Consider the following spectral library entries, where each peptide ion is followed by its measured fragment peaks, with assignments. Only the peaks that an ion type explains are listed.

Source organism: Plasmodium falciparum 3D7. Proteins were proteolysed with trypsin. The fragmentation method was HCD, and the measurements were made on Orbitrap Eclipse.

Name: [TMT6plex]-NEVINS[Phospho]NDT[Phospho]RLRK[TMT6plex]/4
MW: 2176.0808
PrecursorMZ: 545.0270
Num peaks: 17
230.171 43 tag ion
267.859 2 y4+++
316.219 4 a1+
323.235 3 y3++
344.214 23 b1+
376.277 15 y1+
392.772 2 y4-NH3++
401.286 2 y4++
442.804 6 y5-H3PO4++
445.262 21 a2+
473.257 100 b2+
500.318 2 y6-H3PO4++
557.339 2 y7-H3PO4++
572.325 49 b3+
628.436 2 y3-NH3+
685.410 8 b4+
799.453 4 b5+
Confidence: 99%

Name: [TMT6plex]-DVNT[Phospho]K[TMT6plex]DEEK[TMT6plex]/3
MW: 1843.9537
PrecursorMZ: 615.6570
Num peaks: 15
230.170 100 tag ion
317.202 4 a1+
345.197 22 b1+
376.276 30 y1+
416.271 6 a2+
444.266 7 b2+
487.308 3 y2-H2O+
505.319 7 y2+
553.827 5 y5++
557.320 5 b6-H3PO4++
558.308 8 b3+
583.000 16 prec-H3PO4+++
634.361 11 y3+
641.346 7 b4-H3PO4+
749.388 7 y4+
Confidence: 99%

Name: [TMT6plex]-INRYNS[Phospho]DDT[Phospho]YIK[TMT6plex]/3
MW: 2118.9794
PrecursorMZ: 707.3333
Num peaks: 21
136.076 30 Imm-Y
230.170 100 tag ion
307.203 9 b3++
315.259 6 a1+
343.254 9 b1+
376.276 75 y1+
445.756 6 b5++
457.297 7 b2+
480.267 11 b6-H3PO4++
489.360 28 y2+
537.780 24 b7-H3PO4++
595.293 20 b8-H3PO4++
596.372 12 b3-NH3+
652.423 21 y3+
685.801 4 b9-H3PO4++
735.460 11 y4-H3PO4+
759.435 10 b4-NH3+
850.487 13 y5-H3PO4+
873.477 8 b5-NH3+
1074.551 4 b7-H3PO4+
1189.575 4 b8-H3PO4+
Confidence: 99%

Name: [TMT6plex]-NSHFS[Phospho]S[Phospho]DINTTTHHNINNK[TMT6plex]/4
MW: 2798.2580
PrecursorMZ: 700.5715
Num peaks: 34
110.071 100 Imm-H
120.081 49 Imm-F
216.098 4 int. NT
230.170 64 tag ion
252.109 13 int. HN
275.125 6 int. HH
284.656 30 b3++
316.218 5 a1+
344.213 19 b1+
358.190 10 b4++
376.276 24 y1+
392.701 16 b5-H3PO4++
403.250 15 a2+
413.235 7 b2-H2O+
431.245 45 b2+
484.778 14 y6++
490.319 19 y2+
533.714 14 b7-H3PO4++
540.309 27 a3+
550.294 7 b3-H2O+
553.307 8 y7++
568.304 68 b3+
587.335 7 y3-NH3+
604.362 49 y3+
715.373 12 b4+
717.446 27 y4+
753.388 5 y11-NH3++
761.900 7 y11++
762.401 7 y11++ isotope
814.462 8 y5-NH3+
831.488 45 y5+
951.521 5 y6-NH3+
968.547 22 y6+
1105.606 5 y7+
Confidence: 90%